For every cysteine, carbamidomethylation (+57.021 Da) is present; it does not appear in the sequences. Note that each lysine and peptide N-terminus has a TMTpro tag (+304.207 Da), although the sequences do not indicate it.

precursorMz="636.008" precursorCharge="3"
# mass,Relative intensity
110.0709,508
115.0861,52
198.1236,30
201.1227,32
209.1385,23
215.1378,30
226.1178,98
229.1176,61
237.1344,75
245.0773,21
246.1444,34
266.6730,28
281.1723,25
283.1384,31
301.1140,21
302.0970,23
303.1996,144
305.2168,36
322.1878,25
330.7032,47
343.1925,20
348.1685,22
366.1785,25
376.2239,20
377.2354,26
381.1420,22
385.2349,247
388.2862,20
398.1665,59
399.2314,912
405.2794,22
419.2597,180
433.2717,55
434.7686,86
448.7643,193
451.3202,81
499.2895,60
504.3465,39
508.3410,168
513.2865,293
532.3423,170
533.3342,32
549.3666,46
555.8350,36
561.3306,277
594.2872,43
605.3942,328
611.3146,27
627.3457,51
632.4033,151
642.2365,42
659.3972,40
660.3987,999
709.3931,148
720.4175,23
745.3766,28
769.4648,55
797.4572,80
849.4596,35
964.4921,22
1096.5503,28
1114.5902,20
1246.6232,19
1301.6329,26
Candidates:
* NLQPQGDEDPGK (prob. 99%)
PTMs: only the fixed ones
Molecular formula: C69[13C]14H134N18[15N]4O28
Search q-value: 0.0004
Protein: TBC1 domain family member 9B (TBC1D9B, Q66K14)
Species: Homo sapiens
Neutral mass: 1905.002 Da
Annotated peaks: 283.1384 int(PQG), 301.1140 int(QGD), 302.0970 int(GDE), 303.1996 y3++, 305.2168 tag ion, 398.1665 int(PQGD), 419.2597 b1, 451.3202 y1, 504.3465 a2, 508.3410 y2, 532.3423 b2, 605.3942 y3, 632.4033 a3, 642.2365 int(PQGDED), 660.3987 b3, 720.4175 y4, 849.4596 y5, 964.4921 y6, 1246.6232 y9, 1301.6329 b9

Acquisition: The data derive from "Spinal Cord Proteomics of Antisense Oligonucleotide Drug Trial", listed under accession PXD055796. Sampled organism(s): Homo sapiens. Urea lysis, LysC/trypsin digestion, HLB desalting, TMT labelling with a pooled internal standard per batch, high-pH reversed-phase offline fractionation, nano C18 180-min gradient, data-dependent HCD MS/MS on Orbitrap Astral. Sample conditions: run type: fraction series; material: spinal cord tissue; extract: high-pH reversed-phase peptide fraction; fraction: 57. Enzyme used for proteolysis: trypsin. MS instrument: Orbitrap Astral | fragmentation: HCD.